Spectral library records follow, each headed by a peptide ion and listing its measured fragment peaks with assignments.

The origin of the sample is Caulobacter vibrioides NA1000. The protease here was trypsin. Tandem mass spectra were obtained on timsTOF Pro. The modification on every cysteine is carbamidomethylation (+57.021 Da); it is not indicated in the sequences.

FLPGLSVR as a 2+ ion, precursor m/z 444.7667
- 233.1670 <3> a2
- 285.1700 <1>
- 337.1824 <1>
- 344.1894 <2> y3-NH3
- 355.1942 <2> int PGLS
- 361.2168 <5> y3
- 456.2906 <1> y4-H2O
- 474.2990 <7> y4
- 496.2902 <1>
- 514.2912 <1> y5-NH3
- 531.3246 <47> y5
- 531.3498 <2>
- 568.3505 <2>
- 576.3142 <1>
- 593.3385 <1>
- 594.3208 <2>
- 610.3672 <3> y6-H2O
- 611.3510 <7> y6-NH3
- 628.3440 <1>
- 628.3757 <100> y6
- 741.4623 <1> y7
P(correct): 0.99

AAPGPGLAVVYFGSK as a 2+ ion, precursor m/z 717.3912
- 422.2451 <2>
- 427.1991 <1>
- 493.2773 <3> int PGPGLA
- 592.3406 <1>
- 593.3461 <1>
- 601.2961 <4> y5
- 648.3528 <4>
- 681.8693 <2> y14++
- 692.4147 <1>
- 700.3679 <4> y6
- 708.8928 <2>
- 799.4339 <1> y7
- 800.4358 <2> y7 isotope
- 846.4199 <2>
- 870.4695 <6> y8
- 1040.5828 <2> y10
- 1137.6272 <21> y11
- 1194.6488 <3> y12
- 1273.6968 <5> y13-H2O
- 1291.6998 <100> y13
P(correct): 0.99